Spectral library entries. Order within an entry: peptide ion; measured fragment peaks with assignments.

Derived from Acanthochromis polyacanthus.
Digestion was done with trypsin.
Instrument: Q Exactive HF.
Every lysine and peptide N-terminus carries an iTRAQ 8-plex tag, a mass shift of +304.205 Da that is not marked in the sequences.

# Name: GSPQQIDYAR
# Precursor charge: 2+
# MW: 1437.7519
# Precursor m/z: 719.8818
mass	Relative	Annotation
409.218	1.00	y3
1134.554	0.98
175.119	0.68	y1
201.183	0.64
362.232	0.51	b1
990.497	0.45	y8
449.264	0.38	b2
205.190	0.28
219.194	0.21
161.110	0.21
431.251	0.21	b2-H2O
1030.545	0.21	b7
145.110	0.20
147.108	0.20
163.098	0.20
136.075	0.20	immonium Y
160.088	0.18
421.268	0.18	a2
143.100	0.17
1294.637	0.16
802.430	0.16	b5
1220.567	0.15
139.086	0.14
1290.635	0.14
229.129	0.13	y2-NH3
149.116	0.13
354.176	0.12	PQQ internal
305.210	0.11	tag ion
226.119	0.11	PQ internal
158.092	0.11	y1-NH3
1077.523	0.11	y9
162.094	0.11
246.156	0.11	y2
166.102	0.10
203.183	0.10
212.814	0.09
392.191	0.06	y3-NH3
1276.655	0.06
112.087	0.06	immonium R-NH3
274.188	0.06
1298.653	0.05
223.200	0.05
637.332	0.05	y5
674.373	0.05	b4
157.096	0.05
765.380	0.05	y6
419.250	0.05
1116.524	0.05
674.489	0.04
524.243	0.04	y4
141.092	0.04
334.157	0.04
165.118	0.04
893.462	0.04
101.071	0.04	immonium Q
215.084	0.04
362.150	0.04
1216.561	0.04
141.103	0.04
1280.641	0.04
279.098	0.03	DY internal
$$$$
Confidence: very high